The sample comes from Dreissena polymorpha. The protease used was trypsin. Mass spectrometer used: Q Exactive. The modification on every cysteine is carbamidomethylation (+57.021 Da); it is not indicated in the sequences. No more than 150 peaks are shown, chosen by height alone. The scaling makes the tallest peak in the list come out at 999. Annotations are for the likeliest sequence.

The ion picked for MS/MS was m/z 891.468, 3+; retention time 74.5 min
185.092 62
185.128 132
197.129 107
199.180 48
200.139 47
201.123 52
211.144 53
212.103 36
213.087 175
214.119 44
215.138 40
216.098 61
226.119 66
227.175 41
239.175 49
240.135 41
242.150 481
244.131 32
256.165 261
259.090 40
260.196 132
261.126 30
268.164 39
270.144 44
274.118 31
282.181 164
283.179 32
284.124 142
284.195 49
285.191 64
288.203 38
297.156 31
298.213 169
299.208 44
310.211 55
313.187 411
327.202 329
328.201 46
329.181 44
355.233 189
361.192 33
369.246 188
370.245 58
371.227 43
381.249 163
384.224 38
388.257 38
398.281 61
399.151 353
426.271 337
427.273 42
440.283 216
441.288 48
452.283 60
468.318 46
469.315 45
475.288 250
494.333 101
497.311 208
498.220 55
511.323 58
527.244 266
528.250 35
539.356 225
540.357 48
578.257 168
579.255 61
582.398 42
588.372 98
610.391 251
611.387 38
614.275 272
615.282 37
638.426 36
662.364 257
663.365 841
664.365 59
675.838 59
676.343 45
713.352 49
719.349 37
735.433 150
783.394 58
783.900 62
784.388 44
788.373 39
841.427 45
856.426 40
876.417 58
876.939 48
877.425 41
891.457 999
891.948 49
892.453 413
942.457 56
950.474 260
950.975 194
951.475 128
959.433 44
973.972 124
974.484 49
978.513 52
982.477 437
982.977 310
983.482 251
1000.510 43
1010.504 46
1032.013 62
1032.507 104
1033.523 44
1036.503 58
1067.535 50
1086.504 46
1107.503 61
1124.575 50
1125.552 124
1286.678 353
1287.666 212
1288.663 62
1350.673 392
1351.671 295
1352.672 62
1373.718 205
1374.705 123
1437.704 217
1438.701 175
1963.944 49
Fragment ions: y2 +IK at 260.196, y3 +Q at 388.257, y4 +S at 475.288, y5 +L at 588.372, y6 +F at 735.433, y8 +NE at 978.513, y9 +M(ox) at 1125.552, y11 +PQ at 1350.673, y11 2+ at 675.838, y12 +S at 1437.704, y12 2+ at 719.349, y13 2+ +K at 783.394, y17 at 1963.944, y17 2+ at 982.477, y18 2+ +V at 1032.013, y19 2+ +A at 1067.535, b3 +AVA at 242.150, b4 +A at 313.187, b5 +L at 426.271, b6 +L at 539.356, b7 +A at 610.391, y3-H2O at 370.245, y3-NH3 at 371.227, y11-CH4SO at 1286.678, y17-CH4SO 2+ at 950.474, y17-NH3 2+ at 973.972, a4 at 285.191, a7 at 582.398, internal-AAL at 256.165, internal-AVP at 268.164, internal-PDA at 284.124, internal-LAV at 284.195, internal-ALL at 298.213, internal-LSQ at 329.181, internal-VAAL at 355.233, internal-AALL at 369.246, internal-LAVP at 381.249, internal-PDAD at 399.151, internal-PDADK at 527.244, internal-PDADKS at 614.275, b5 M+1 at 427.273, internal-PDADK M+1 at 528.250, b6 M+1 at 540.357, internal-PDADKS M+1 at 615.282, y11 2+ M+1 at 676.343, y13 2+ M+1 at 783.900, y17-CH4SO 2+ M+1 at 950.975, y17-CH4SO 2+ M+2 at 951.475, y17 2+ M+1 at 982.977, y17 2+ M+2 at 983.482, y18 2+ M+1 at 1032.507, y11 M+1 at 1351.671, y11 M+2 at 1352.672, y12 M+1 at 1438.701
Candidates, best first:
#1 AVAALLAVPDADKSPQM(ox)NEFLSQIK (firm, 99%)
PTMs: oxidation on M17
Formula: C118H194N30O38S
Calculated mass: 2671.3891 Da
Share of listed intensity explained: 55%
Cleavages seen: 16 of 24
Protein match: TATA-binding protein interacting (TIP20) domain-containing protein (DPMN_021261, A0A9D4SBN0)
Observed mass: 2671.382 Da